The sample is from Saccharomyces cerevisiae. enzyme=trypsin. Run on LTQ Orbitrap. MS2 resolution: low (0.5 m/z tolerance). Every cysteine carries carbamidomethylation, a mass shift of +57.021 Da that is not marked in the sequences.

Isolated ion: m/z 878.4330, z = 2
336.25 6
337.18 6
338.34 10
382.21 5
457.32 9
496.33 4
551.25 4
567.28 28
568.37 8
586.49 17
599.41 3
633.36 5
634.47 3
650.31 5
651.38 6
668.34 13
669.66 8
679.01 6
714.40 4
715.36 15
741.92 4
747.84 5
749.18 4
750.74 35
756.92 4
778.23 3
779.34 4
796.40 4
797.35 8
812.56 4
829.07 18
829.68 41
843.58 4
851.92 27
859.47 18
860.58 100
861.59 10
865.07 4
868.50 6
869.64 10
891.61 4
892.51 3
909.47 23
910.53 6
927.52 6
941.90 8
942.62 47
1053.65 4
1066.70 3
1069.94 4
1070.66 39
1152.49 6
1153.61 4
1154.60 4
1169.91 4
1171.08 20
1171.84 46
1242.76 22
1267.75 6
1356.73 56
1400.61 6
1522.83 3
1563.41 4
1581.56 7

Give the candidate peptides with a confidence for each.
ENGVNATQINEELYR(+6.02)
Probability correct: 0.99

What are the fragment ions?
382.21 [b4-H2O] | 457.32 [y3] | 496.33 [b5-H2O] | 567.28 [b6-H2O] | 586.49 [y4] | 668.34 [b7-H2O] | 679.01 [y11^2] | 715.36 [y5] | 756.92 [y13^2] | 796.40 [b8-H2O] | 797.35 [b8-NH3] | 812.56 [y6-NH3] | 829.68 [y6] | 869.64 [p-H2O^2] | 909.47 [b9-H2O] | 927.52 [b9] | 942.62 [y7] | 1053.65 [y8-NH3] | 1070.66 [y8] | 1152.49 [b11-H2O] | 1171.84 [y9] | 1242.76 [y10] | 1356.73 [y11]

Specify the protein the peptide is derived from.
Myosin-2 (MYO2, P19524), residues 1148 to 1162.

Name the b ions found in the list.
b9.

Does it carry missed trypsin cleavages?
None present.